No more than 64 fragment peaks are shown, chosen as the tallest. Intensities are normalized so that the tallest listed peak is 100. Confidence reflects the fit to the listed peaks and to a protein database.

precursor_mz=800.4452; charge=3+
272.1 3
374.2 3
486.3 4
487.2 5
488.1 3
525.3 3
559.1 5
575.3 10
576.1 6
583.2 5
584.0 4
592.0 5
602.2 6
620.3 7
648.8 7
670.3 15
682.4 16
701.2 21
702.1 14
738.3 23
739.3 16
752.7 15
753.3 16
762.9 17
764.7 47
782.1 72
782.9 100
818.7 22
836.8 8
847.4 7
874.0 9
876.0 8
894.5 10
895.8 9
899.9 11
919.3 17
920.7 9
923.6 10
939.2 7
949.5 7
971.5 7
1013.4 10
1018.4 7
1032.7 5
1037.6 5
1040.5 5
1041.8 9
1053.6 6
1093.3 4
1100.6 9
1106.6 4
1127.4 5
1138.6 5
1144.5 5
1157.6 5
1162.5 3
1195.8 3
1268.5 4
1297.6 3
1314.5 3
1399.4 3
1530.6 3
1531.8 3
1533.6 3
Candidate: WLSVTTLLSVLTFSIYNSVQK, probability 90%
Mods: none
Formula: C113H179N25O32
Intensity explained: 12%
Protein: Vacuolar transporter chaperone 3 complex subunit 3 (VTC3, Q02725)
Residues: 710-730
Neutral mass: 2398.314 Da
Order not shown by the fragments: W1-V4, T5-V10, L11-I15, N17-S18, V19-K21
Labelled peaks: 272.1 a2+, 374.2 y3+, 486.3 b4+, 575.3 y5+, 670.3 b6-H2O+, 738.3 y6+, 1013.4 b18++, 1041.8 y19-H2O++, 1100.6 b10+

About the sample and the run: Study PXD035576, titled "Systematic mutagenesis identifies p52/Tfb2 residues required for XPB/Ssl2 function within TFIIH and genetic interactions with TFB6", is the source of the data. Organism: Saccharomyces cerevisiae. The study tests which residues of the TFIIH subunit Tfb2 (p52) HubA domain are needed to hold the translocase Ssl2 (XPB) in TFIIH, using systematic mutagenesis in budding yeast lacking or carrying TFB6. The digest was prepared with trypsin. Instrument for these spectra: Orbitrap Eclipse. Fragment tolerance: 0.5 m/z.